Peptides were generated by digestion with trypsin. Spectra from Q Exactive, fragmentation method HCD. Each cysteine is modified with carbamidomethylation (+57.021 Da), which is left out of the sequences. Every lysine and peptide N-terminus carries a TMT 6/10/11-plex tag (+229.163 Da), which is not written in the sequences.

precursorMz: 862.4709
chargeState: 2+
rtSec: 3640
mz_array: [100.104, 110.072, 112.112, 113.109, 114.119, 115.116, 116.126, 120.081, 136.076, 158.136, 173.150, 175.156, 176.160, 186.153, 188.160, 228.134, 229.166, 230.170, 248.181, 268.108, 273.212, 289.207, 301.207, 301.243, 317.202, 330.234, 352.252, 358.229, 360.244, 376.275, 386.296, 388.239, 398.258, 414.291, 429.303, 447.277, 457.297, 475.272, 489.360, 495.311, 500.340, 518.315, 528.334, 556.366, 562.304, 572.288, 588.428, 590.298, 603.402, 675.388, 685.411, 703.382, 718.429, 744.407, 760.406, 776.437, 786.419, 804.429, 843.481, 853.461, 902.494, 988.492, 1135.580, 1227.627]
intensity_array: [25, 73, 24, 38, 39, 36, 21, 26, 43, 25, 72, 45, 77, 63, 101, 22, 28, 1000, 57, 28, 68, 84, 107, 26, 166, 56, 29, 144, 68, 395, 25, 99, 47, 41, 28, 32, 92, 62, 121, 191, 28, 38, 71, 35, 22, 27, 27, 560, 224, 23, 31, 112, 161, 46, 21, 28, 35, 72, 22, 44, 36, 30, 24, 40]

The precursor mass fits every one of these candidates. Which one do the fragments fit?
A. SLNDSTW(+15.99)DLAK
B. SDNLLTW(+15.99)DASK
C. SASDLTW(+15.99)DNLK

Answer: C
The matched b and y ions number 2 for A, 2 for B and 10 for C.

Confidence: highly likely
Annotation:
230.170 → cleaved tag
590.298 → b4
376.275 → y1
603.402 → y3
317.202 → b1
718.429 → y4
489.360 → y2
703.382 → b5
388.239 → b2
289.207 → a1
804.429 → b6
360.244 → a2
475.272 → b3
853.461 → precursor-H2O^2
902.494 → y5-H2O
786.419 → b6-H2O
447.277 → a3
988.492 → b7-H2O
776.437 → a6
572.288 → b4-H2O
675.388 → a5
562.304 → a4
228.134 → NL internal